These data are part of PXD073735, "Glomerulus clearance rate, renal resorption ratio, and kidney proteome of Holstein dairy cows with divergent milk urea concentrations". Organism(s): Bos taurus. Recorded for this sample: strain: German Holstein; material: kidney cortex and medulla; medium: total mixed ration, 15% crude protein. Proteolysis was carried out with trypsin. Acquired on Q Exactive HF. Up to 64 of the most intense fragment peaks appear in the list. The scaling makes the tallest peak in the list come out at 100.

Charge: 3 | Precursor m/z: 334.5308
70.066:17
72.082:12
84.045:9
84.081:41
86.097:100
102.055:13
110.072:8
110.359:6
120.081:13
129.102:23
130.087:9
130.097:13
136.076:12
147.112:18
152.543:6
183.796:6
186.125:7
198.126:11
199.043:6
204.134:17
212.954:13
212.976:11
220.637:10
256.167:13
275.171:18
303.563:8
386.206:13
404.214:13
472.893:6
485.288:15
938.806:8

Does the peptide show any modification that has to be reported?
No, nothing to report.

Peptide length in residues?
9 amino acid residues.

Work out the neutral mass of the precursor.
1000.571 Da. Working: subtract the proton mass 1.00728 from the m/z, then multiply by 3.

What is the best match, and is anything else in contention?
KGIWLEAGK - 99%

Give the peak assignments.
mz,ion
84.05,imm E-18
84.08,imm K-17
86.10,imm L/I
102.06,imm E
129.10,y1-18
130.09,y1-17
147.11,y1
186.13,b2
204.13,y2
275.17,y3
386.21,y4-18
404.21,y4
485.29,b4

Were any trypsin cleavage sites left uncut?
Number missed: 1, directly after K1.

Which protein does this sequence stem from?
Talin 1 (TLN1, A0AAA9RW41), residues 58 to 66.